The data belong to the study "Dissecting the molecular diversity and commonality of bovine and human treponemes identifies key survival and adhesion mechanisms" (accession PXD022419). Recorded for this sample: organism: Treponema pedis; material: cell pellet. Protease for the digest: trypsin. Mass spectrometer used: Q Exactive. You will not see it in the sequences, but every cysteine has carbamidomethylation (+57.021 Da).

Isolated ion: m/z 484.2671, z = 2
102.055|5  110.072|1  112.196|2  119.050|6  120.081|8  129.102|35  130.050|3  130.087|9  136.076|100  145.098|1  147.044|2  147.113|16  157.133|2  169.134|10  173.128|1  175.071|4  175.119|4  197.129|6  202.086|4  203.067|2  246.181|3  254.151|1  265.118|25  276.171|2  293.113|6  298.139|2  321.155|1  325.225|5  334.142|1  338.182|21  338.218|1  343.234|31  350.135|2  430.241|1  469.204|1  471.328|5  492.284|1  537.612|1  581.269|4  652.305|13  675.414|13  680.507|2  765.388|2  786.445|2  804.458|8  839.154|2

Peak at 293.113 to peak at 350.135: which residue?
The residue matching the gap of 57.022 is glycine (G), residue mass 57.021.

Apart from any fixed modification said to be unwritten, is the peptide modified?
Nope.

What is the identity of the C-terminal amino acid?
K, that is, lysine.

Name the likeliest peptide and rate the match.
- YEGFKPVK [99%]

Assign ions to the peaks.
[(102.055, "E immonium"), (120.081, "F immonium"), (129.102, "y1-H2O"), (130.087, "y1-NH3"), (136.076, "Y immonium"), (147.113, "y1"), (169.134, "int. PV-CO"), (197.129, "int. PV"), (246.181, "y2"), (265.118, "a2"), (276.171, "int. FK"), (293.113, "b2"), (325.225, "y3-H2O"), (334.142, "int. EGF"), (343.234, "y3"), (350.135, "b3"), (430.241, "int. GFKP"), (471.328, "y4"), (675.414, "y6"), (786.445, "y7-H2O"), (804.458, "y7")]

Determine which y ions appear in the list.
y1, y2, y3, y4, y6 and y7.

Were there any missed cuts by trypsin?
None.